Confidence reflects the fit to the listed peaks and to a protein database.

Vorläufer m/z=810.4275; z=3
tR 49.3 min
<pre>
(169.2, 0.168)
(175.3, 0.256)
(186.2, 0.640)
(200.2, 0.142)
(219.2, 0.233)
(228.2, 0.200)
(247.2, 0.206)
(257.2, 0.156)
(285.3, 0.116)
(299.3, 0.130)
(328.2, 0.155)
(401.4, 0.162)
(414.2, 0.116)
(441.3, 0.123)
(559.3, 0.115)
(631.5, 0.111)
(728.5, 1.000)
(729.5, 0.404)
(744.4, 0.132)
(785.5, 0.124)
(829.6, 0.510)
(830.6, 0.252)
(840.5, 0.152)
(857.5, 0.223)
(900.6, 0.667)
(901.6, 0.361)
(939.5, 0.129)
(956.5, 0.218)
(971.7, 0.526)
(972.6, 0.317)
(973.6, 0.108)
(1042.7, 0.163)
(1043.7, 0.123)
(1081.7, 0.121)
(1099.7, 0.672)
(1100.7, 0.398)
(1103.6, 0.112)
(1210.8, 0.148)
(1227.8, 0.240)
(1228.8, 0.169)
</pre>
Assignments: y1 at 175.3; y3 at 401.4; y5 at 631.5; y6 at 728.5; y7 at 829.6; y8 at 900.6; y9 at 971.7; y10 at 1042.7; y11 at 1099.7; y12 at 1227.8; b2 at 186.2; b3 at 299.3; b4 at 414.2; b7 at 744.4; b8 at 857.5; b9 at 956.5; b10 at 1103.6; y11-H2O at 1081.7; y12-NH3 at 1210.8; b2-NH3 at 169.2; b8-NH3 at 840.5; b9-NH3 at 939.5; y6 13C at 729.5; y7 13C at 830.6; y8 13C at 901.6; y9 13C at 972.6; y10 13C at 1043.7; y11 13C at 1100.7; y12 13C at 1228.8
Suggested sequence: ANLDSDQLVFVQGAAATPTELLR
Estimated confidence: confident
Monoisotopic mass: 2428.2598 Da
Backbone bonds with an ion: 17 of 22
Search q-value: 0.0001
Source protein: Uncharacterized protein LOC409180 isoform X1 (LOC409180, A0A7M7IMH5)
Position in protein: 61-83
Taxon: Apis mellifera
Residues the ladder does not order: A1-N2, S5-Q7, T19-E20

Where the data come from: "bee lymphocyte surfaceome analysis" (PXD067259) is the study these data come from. Sample species: Apis mellifera. Experimental condition: material: hemocytes; extract: cell-surface tryptic shaving peptides. Peptides were produced with trypsin as the protease. Note that the data were acquired on Orbitrap Exploris 240 with HCD fragmentation. Fragment tolerance: 0.5 m/z.